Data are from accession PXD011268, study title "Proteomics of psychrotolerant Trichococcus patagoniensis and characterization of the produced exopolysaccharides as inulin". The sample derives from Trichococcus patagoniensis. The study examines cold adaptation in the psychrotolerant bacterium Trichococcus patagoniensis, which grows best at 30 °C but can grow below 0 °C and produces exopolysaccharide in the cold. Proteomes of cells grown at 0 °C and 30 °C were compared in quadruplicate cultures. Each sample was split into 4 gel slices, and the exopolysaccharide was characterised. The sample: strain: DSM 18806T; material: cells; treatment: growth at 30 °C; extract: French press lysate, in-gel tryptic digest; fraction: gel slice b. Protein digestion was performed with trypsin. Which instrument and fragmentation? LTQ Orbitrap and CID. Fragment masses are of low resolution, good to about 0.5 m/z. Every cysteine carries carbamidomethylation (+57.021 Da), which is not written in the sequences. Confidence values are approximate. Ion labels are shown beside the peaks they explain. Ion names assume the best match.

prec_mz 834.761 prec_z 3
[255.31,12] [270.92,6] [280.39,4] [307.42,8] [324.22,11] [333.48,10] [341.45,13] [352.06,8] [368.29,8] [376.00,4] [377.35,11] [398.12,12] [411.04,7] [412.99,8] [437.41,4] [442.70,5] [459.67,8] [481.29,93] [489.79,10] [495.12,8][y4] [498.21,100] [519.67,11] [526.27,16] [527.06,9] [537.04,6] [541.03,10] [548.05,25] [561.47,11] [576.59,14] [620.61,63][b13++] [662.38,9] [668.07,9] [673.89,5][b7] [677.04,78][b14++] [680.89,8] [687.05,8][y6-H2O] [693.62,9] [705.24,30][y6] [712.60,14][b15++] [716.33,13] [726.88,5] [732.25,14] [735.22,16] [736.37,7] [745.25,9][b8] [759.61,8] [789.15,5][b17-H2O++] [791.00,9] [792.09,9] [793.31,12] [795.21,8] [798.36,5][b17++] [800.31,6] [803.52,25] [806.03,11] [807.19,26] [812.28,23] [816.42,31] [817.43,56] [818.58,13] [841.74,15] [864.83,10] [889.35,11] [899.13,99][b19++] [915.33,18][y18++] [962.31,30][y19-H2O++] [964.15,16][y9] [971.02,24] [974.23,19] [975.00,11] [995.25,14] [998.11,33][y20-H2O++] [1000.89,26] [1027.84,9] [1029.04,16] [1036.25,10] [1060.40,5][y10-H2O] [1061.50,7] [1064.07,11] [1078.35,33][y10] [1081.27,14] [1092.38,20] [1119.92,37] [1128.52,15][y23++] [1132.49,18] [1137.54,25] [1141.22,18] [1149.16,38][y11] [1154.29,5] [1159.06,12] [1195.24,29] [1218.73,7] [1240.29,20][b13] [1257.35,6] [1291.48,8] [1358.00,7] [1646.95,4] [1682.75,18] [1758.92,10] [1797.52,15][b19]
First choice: M(ox)VDGAALAPDAVILANGDSPIFNSK (very high)
Modified residues: oxidation on M1
Explained intensity: 31%
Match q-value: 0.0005
Species: Trichococcus patagoniensis
Neutral mass: 2501.261 Da
Order not fixed by the main ion series: M1-V2, D3-L7, P9-I13, D18-S19, P20-I21, F22-K25